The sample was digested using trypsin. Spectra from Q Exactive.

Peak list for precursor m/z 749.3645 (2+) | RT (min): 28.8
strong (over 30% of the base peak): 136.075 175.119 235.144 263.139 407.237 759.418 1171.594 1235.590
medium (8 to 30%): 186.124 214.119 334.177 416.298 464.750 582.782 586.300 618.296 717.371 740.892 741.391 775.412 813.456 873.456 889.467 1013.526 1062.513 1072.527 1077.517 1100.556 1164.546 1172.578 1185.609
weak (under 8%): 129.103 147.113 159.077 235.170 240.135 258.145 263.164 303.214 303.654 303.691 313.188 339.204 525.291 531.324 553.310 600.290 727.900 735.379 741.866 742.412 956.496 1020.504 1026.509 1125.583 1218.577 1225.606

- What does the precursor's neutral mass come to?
  1496.714 Da, the result of (m/z minus 1.00728) times 2.

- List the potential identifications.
  1) YVASGM[+15.9949]NPMDLKR, probability 0.95

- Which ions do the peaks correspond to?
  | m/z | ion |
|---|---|
| 235.144 | a(2) |
| 263.139 | b(2) |
| 136.075 | imm. Y |
| 759.418 | y(6) |
| 1235.590 | y(11) |
| 175.119 | y(1) |
| 1171.594 | y(11)-64 |
| 1164.546 | y(10) |
| 618.296 | y(11)(2+) |
| 1077.517 | y(9) |
| 873.456 | y(7) |
| 416.298 | y(3) |
| 1100.556 | y(10)-64 |
| 1013.526 | y(9)-64 |
| 582.782 | y(10)(2+) |
| 334.177 | b(3) |
| 586.300 | y(11)-64(2+) |
| 258.145 | int(VAS) |
| 240.135 | int(VAS-18) |
| 303.214 | y(2) |
| 956.496 | y(8)-64 |
| 1020.504 | y(8) |
| 531.324 | y(4) |
| 159.077 | int(AS) |

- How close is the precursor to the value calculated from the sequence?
  theoretical_mz=749.3631; error=+1.9 ppm.

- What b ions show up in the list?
  b2 and b3.

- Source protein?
  Chaperonin GroEL (groEL, Q9ZFE0, Burkholderia cepacia), residues 106 to 118; it is shared, with other genes numbering 4.

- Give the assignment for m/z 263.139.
  Peak m/z 263.139 -> b(2): the first 2 residues (YV), charge 1+.